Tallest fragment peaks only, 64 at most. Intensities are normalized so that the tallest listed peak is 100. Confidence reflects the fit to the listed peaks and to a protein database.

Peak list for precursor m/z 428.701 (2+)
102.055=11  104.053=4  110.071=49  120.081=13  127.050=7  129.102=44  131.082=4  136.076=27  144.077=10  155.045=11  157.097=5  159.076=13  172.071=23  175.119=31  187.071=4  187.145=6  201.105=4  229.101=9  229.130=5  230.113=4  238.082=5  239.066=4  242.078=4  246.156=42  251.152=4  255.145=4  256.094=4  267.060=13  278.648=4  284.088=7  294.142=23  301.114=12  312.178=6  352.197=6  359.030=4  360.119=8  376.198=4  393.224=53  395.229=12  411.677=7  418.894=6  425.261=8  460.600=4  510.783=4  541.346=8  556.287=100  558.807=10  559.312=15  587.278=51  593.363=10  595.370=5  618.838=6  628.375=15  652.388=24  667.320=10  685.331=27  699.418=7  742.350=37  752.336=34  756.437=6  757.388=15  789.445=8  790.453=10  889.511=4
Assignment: NGEYFAR
Certainty: almost certain
Lower-ranked matches: none
Modified residues: none; Molecular formula: C38H53N11O12; Share of listed intensity explained: 47%; Backbone bonds with an ion: 6 of 6; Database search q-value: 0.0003; Protein match: FHA domain containing protein (Amuc_0726, B2UQ28); Location: 21-27; Species: Akkermansia muciniphila; Residues whose order the peaks leave open: none
Peak identities: 175.12 (y1) | 246.16 (y2) | 393.22 (y3) | 556.29 (y4) | 278.65 (y4^2) | 685.33 (y5) | 742.35 (y6) | 172.07 (b2) | 301.11 (b3) | 229.13 (y2-NH3) | 376.20 (y3-NH3) | 667.32 (y5-H2O) | 155.05 (b2-NH3) | 284.09 (b3-NH3) | 144.08 (a2) | 159.08 (internal GE-CO) | 187.07 (internal GE) | 102.06 (imm(E)) | 120.08 (imm(F)) | 136.08 (imm(Y))
Apparently also in the isolation window: LKTLHPMVHGGLLHR/4 at m/z 428.00, with 312.18 (y2) | 425.26 (y3) | 595.37 (y5) | 652.39 (y6) | 789.45 (y7)

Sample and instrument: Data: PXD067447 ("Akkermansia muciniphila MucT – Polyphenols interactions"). This sample is of Akkermansia muciniphila ATCC BAA-835 origin. Experimental condition: strain: MucT (ATCC BAA-835); material: cells; medium: basal medium; treatment: vehicle control; time: 12 h. Digestion of the proteins employed trypsin. Acquisition details: instrument Orbitrap Exploris 480, fragmentation HCD.